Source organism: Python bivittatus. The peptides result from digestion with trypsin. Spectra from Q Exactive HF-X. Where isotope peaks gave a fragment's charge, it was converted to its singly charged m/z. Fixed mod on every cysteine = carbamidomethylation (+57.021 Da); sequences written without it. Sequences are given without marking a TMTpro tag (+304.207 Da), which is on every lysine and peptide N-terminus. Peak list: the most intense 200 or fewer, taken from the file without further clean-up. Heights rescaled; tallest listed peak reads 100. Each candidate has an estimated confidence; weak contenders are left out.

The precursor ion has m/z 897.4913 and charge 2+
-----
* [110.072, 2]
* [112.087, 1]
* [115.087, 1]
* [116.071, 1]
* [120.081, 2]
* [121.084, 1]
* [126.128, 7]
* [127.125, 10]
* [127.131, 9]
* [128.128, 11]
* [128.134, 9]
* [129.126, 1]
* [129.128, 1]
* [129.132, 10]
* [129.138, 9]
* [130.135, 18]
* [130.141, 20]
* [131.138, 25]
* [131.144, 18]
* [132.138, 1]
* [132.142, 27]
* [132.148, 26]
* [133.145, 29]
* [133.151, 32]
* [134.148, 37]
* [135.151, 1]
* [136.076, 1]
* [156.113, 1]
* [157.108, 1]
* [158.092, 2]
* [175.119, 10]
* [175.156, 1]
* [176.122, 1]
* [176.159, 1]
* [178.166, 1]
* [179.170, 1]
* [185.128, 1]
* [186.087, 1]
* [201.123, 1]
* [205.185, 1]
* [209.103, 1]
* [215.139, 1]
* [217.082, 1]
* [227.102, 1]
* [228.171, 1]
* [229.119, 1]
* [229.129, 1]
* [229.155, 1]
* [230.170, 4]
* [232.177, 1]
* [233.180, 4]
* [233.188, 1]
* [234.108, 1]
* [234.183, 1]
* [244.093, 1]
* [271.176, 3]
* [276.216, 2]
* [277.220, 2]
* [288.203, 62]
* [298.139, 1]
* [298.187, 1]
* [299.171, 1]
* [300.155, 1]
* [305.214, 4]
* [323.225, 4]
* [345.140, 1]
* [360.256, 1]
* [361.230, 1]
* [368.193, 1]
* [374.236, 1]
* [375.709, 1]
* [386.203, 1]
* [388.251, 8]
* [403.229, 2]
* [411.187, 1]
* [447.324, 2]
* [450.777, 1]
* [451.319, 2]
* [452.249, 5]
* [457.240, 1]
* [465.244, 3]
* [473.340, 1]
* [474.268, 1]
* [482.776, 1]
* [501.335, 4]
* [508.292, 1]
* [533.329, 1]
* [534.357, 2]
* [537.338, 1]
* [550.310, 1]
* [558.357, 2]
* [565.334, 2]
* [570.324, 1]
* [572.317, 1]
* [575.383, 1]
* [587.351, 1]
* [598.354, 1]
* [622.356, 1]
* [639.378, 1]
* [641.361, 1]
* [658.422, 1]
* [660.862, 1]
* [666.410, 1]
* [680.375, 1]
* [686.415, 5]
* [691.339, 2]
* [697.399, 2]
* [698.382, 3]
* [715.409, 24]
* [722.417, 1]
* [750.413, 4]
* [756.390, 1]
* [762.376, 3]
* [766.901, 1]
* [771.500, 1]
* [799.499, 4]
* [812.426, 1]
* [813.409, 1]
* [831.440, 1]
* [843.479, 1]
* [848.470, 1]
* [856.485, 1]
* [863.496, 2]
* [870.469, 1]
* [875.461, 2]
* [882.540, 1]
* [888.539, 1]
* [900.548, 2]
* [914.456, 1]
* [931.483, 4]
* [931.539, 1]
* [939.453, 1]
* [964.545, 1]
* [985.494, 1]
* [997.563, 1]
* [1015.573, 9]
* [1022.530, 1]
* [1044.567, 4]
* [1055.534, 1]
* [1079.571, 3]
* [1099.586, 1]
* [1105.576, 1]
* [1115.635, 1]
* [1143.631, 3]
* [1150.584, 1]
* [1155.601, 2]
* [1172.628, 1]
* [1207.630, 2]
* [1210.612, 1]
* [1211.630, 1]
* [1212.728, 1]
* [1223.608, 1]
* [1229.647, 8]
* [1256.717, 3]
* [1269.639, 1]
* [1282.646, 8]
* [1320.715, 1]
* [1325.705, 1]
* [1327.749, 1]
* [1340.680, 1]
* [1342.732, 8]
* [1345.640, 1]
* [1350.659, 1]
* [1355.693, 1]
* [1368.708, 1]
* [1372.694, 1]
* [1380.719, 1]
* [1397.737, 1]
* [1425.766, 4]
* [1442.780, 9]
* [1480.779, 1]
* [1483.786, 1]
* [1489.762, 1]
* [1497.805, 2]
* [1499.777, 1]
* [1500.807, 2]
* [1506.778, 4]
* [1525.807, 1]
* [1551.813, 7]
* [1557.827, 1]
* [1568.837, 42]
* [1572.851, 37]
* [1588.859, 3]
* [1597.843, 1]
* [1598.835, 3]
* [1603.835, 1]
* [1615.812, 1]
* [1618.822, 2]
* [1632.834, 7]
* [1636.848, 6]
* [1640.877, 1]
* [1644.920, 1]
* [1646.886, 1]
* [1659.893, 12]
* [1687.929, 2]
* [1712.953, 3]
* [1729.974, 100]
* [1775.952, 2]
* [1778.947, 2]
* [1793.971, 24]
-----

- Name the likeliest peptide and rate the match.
  M(ox)LGQLTDQLADLR
ID confidence: near certain, 99%
Competing matches: none found

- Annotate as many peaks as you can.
  y1 at 175.119 | y2 at 288.203 | y3 at 403.229 | y4 at 474.268 | y5 at 587.351 | y6 at 715.409 | y8 at 931.483 | y9 at 1044.567 | y10 at 1172.628 | y11 at 1229.647 | y12 at 1342.732 | b1 at 452.249 | b2 at 565.334 | b3 at 622.356 | b4 at 750.413 | b5 at 863.496 | b6 at 964.545 | b7 at 1079.571 | b8 at 1207.630 | b9 at 1320.715 | b11 at 1506.778 | y1-H2O at 157.108 | y1-NH3 at 158.092 | y2-NH3 at 271.176 | y3-NH3 at 386.203 | y4-NH3 at 457.240 | y5-NH3 at 570.324 | y6-H2O at 697.399 | y6-NH3 at 698.382 | y7-H2O at 812.426 | y7-NH3 at 813.409 | y8-NH3 at 914.456 | y10-NH3 at 1155.601 | y11-H2O at 1211.630 | y12-NH3 at 1325.705 | b2-CH4SO at 501.335 | b3-CH4SO at 558.357 | b4-CH4SO at 686.415 | b5-CH4SO at 799.499 | b6-CH4SO at 900.548 | b7-CH4SO at 1015.573 | b8-CH4SO at 1143.631 | b9-CH4SO at 1256.717 | b10-CH4SO at 1327.749 | b11-CH4SO at 1442.780 | b11-NH3 at 1489.762 | a2 at 537.338 | a4 at 722.417 | precursor at 1793.971 | internal LGQ at 299.171 | internal LAD at 300.155 | internal TDQ at 345.140 | Imm-R-NH3 at 112.087 | intact tag at 305.214 | reporter ion at 126.128 | reporter ion at 127.125 | reporter ion at 127.131 | reporter ion at 128.128 | reporter ion at 128.134 | reporter ion at 129.126 | reporter ion at 129.128 | reporter ion at 129.132 | reporter ion at 129.138 | reporter ion at 130.135 | reporter ion at 130.141 | reporter ion at 131.138 | reporter ion at 131.144 | reporter ion at 132.138 | reporter ion at 132.142 | reporter ion at 132.148 | reporter ion at 133.145 | reporter ion at 133.151 | reporter ion at 134.148 | reporter ion at 135.151 | y1+i at 176.122

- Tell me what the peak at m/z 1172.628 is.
  m/z 1172.628 represents y10, namely the last 10 residues (QLTDQLADLR), charge 1+.

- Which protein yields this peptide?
  Vinculin (VCL, A0A9F2N7E9), residues 327 to 339.

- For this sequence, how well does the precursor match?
  The mass error is +0.2 ppm, as the calculated m/z is 897.4912.

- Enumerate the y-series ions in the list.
  y1, y2, y3, y4, y5, y6, y8, y9, y10, y11 and y12.